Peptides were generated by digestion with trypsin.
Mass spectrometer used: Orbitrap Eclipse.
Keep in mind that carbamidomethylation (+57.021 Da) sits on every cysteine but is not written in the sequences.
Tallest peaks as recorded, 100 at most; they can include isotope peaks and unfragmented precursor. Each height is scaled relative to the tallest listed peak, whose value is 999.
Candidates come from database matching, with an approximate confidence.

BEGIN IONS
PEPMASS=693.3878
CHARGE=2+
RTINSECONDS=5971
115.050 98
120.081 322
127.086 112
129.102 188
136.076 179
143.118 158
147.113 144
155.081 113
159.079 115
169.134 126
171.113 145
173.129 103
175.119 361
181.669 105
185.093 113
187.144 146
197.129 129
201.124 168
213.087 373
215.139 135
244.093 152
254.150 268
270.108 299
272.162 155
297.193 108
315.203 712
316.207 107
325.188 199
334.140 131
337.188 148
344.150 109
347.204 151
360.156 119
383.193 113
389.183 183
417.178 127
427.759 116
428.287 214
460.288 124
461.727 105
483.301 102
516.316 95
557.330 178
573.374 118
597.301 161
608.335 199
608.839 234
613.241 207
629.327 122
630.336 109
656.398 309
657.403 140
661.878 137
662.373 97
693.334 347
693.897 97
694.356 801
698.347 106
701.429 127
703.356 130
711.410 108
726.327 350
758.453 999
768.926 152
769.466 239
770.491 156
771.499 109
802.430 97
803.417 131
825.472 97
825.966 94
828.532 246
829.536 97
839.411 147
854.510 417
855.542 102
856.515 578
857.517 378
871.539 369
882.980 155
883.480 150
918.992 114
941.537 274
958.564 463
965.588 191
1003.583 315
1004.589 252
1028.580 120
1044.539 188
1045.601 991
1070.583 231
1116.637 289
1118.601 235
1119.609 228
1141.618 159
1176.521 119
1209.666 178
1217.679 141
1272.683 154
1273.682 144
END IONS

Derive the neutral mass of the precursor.
1384.761 Da, calculated as (m/z − 1.00728) × 2.

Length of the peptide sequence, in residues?
Residues: 13.

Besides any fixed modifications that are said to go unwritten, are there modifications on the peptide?
No modification to report.

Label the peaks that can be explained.
147.11 y1 +K, 315.20 y3 +PA, 428.29 y4 +L, 557.33 y5 +E, 656.40 y6 +V, 856.52 y8 +SL, 1003.58 y9 +F, 1118.60 y10 +D, 608.34 y11^2 +P, 1272.68 y12 +G, 171.11 b2 +IG, 383.19 b4 +PD, 129.10 y1-H2O, 201.12 y2-NH3, 297.19 y3-H2O, 143.12 a2, 270.11 internal GPD, 360.16 internal PDF, 417.18 internal GPDF, 120.08 immonium F, 316.21 y3+i, 608.84 y11^2+i, 657.40 y6+i, 857.52 y8+i, 1004.59 y9+i, 1119.61 y10+i, 1273.68 y12+i

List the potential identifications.
IGPDFSLVELPAK (0.99)
Probable co-eluting peptide: GGEADLDVLDEHGTVLLAVR/3 at m/z 693.70, with 115.05 b2, 175.12 y1, 244.09 b3, 828.53 y8, 965.59 y9, 1209.67 y11